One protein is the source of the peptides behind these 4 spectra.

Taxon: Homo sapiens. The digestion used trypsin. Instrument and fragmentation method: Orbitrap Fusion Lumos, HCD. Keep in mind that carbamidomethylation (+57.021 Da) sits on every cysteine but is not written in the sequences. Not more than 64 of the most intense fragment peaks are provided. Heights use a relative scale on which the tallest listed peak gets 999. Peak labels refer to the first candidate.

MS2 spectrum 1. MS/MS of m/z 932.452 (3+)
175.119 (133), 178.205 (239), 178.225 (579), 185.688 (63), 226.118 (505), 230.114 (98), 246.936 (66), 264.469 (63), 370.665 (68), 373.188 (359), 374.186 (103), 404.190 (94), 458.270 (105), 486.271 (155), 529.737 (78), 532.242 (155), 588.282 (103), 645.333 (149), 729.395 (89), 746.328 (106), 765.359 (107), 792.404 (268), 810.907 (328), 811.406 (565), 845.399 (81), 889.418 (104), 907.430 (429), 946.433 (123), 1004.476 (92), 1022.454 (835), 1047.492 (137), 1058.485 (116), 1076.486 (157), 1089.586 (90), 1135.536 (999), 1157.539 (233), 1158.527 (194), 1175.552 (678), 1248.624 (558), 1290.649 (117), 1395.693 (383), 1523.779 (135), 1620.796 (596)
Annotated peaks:
* 1135.536 = y9
* 1022.454 = y8
* 1175.552 = b11
* 1620.796 = y13
* 811.406 = y13²⁺ M+1
* 1248.624 = y10
* 226.118 = int. PQ
* 907.430 = y7
* 1395.693 = y11
* 373.188 = int. PQF
* 810.907 = y13²⁺
* 792.404 = y6
* 1157.539 = b11-H2O
* 1158.527 = b11-NH3
* 1076.486 = b10
* 486.271 = int. PQFI
* 645.333 = y5
* 175.119 = y1
* 765.359 = b14-H2O²⁺
* 746.328 = b7
* 889.418 = y7-H2O
* 588.282 = b11²⁺
* 230.114 = b3
* 404.190 = y3
* 529.737 = b10-H2O²⁺
First choice: GATGCGK(+114.04)TTQVPQFILDDFIQNDR
Conf.: 99%

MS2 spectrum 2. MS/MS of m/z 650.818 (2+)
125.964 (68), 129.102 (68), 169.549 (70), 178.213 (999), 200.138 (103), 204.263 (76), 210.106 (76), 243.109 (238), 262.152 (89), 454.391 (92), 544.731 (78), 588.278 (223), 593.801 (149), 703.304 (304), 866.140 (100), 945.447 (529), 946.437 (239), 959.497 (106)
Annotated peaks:
* 945.447 = y6
* 703.304 = y5
* 243.109 = b3
* 588.278 = y4
* 262.152 = y2
First choice: GANLK(+114.04)DYYSR
Conf.: 99%

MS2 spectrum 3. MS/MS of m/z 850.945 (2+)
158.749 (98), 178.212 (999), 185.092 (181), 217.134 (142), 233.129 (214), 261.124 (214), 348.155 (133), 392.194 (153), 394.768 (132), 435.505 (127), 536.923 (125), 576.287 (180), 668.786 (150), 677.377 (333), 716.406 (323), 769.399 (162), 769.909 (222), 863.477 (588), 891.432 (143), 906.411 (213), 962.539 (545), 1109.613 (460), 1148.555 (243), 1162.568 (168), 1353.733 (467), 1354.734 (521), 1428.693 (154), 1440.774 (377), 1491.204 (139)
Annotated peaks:
* 863.477 = y6
* 962.539 = y7
* 1354.734 = y10 M+1
* 1353.733 = y10
* 1109.613 = y8
* 1440.774 = y11
* 677.377 = y10²⁺
* 716.406 = y5
* 261.124 = b2
* 233.129 = a2
* 185.092 = int. PS
* 576.287 = int. PSPFF
* 348.155 = b3
First choice: YPSPFFVFGEK(+114.04)IR
Conf.: 99%

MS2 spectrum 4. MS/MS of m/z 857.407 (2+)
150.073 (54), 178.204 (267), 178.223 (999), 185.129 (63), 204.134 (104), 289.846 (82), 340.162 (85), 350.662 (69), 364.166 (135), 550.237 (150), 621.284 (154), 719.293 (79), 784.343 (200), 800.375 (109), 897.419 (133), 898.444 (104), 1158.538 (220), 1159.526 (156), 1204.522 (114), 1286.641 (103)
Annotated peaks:
* 1158.538 = y9
* 784.343 = y6
* 621.284 = y5
* 550.237 = y4
* 364.166 = y3
* 897.419 = y7
* 204.134 = y2
First choice: (+42.01)-GDVK(+114.04)NFLYAWCGK
Conf.: 99%

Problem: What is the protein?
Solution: ATP-dependent RNA helicase A (DHX9, Q08211).

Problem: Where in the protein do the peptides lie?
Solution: GDVKNFLYAWCGK (2-14), GANLKDYYSR (142-151), GATGCGKTTQVPQFILDDFIQNDR (411-434), YPSPFFVFGEKIR (1038-1050).

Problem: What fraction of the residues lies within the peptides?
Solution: The coverage comes to 60 of 1270 residues, or 5%.